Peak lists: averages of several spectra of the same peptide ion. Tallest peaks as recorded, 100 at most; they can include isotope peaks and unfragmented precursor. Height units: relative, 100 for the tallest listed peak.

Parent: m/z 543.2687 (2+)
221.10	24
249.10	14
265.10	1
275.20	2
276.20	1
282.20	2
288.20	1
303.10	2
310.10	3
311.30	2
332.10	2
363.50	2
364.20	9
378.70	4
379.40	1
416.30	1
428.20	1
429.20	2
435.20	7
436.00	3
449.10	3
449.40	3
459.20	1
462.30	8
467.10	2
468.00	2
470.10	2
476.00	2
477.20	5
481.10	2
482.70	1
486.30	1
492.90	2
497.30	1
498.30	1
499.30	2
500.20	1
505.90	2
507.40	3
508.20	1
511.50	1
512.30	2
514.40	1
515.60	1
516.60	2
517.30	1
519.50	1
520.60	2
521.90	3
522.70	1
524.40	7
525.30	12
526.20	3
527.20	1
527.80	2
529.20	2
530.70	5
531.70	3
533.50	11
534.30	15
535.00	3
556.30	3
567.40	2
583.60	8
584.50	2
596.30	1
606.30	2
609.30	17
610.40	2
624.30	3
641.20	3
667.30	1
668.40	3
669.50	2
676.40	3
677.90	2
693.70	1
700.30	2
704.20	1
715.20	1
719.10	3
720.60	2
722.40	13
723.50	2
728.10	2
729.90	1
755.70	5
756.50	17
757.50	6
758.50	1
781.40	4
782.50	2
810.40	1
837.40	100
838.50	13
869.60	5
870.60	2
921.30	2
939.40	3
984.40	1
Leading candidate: TFDLFWEK, 99%
Mods: none | Elemental formula: C54H72N10O14 | Backbone bonds with an ion: 5 of 7
Annotation:
m/z 462.30: y3
m/z 609.30: y4
m/z 722.40: y5
m/z 837.40: y6
m/z 249.10: b2
m/z 364.20: b3
m/z 477.20: b4
m/z 624.30: b5
m/z 939.40: b7
m/z 606.30: b5-H2O
m/z 221.10: a2
m/z 534.30: precursor-H2O(2+)
m/z 610.40: y4 M+1
m/z 723.50: y5 M+1
m/z 838.50: y6 M+1

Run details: The sample comes from Rattus norvegicus. Fragmentation mode: CID. Fragment masses are of low resolution, good to about 0.5 m/z.